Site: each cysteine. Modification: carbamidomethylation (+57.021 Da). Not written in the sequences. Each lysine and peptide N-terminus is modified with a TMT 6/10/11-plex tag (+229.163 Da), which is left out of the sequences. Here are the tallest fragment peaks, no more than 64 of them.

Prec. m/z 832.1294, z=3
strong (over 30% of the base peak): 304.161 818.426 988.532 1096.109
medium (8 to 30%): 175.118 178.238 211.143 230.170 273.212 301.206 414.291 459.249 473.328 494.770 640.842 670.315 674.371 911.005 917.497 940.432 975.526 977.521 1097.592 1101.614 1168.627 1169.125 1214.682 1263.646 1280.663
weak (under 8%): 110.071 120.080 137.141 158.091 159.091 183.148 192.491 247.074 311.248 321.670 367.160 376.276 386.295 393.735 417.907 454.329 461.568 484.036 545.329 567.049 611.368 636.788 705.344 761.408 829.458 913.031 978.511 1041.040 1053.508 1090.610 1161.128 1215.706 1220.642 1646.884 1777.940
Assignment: AIMESGVAILPLLMRPPGDER
Confidence: 99%
Mods: only the fixed ones
Calculated monoisotopic mass: 2493.3650 Da
Intensity explained: 71%
Bond coverage: 13 of 20
Fragment annotation:
ion	m/z
y1	175.118
y2	304.161
y6	670.315
y11	1280.663
y11(2+)	640.842
y17(2+)	911.005
y18(2+)	975.526
y19(2+)	1041.040
y20(2+)	1097.592
b1	301.206
b2	414.291
b3	545.329
b4	674.371
b5	761.408
b6	818.426
b7	917.497
b8	988.532
b9	1101.614
b10	1214.682
b15(2+)	913.031
b19(2+)	1096.109
y1-NH3	158.091
y8-NH3	940.432
y9-NH3	1053.508
y11-NH3	1263.646
a1	273.212
a2	386.295
internal-LP-CO	183.148
internal-LP	211.143
internal-PPGD	367.160
internal-PLLMR	611.368
tag ion	230.170

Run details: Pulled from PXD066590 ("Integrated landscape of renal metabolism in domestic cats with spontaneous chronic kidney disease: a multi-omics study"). Origin (species): Felis catus. Sample conditions: material: kidney cortex. Peptides were produced with trypsin as the protease. Instrument of acquisition: Orbitrap Fusion Lumos.